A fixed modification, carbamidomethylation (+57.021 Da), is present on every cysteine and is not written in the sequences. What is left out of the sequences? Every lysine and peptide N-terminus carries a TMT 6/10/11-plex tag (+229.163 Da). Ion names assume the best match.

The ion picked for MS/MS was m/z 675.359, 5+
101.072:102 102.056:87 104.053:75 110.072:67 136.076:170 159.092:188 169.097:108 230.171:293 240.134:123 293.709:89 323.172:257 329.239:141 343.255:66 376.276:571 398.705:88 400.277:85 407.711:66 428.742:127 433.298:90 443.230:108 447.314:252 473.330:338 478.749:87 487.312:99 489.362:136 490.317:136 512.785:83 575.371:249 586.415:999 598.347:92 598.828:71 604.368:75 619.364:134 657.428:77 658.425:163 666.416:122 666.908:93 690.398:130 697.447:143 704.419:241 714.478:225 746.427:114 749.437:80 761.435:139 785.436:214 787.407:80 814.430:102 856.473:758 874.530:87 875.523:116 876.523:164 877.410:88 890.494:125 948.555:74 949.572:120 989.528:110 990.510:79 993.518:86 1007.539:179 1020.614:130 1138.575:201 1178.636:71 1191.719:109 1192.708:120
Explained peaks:
376.276 → y1
230.171 → whole tag
761.435 → y5
490.317 → y2
619.364 → y3
690.398 → y4
814.430 → b6
101.072 → imm Q
598.347 → b4
874.530 → y6
102.056 → imm E
Possible peptides: {"APEASEAAATQASPTTQLSETQVLAAENK": "90%"}
Molecular formula: C137[13C]8H240N36[15N]2O53
Intensity explained: 18%
Backbone bonds with an ion: 8 of 28
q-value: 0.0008
From protein: Melanoma-associated antigen D1 (Maged2, A0A0G2K8U1)
Order not fixed by the main ion series: A1-A4, S5-E6, A7-V23

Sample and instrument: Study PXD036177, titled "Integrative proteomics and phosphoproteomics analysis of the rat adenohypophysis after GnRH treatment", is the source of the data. Origin (species): Rattus norvegicus. The sample: material: adenohypophysis; multiplexed conditions: negative control and GnRH (gonadorelin) treated. Proteins were subjected to digestion with trypsin. The spectra come from Q Exactive HF, and fragmentation was by HCD.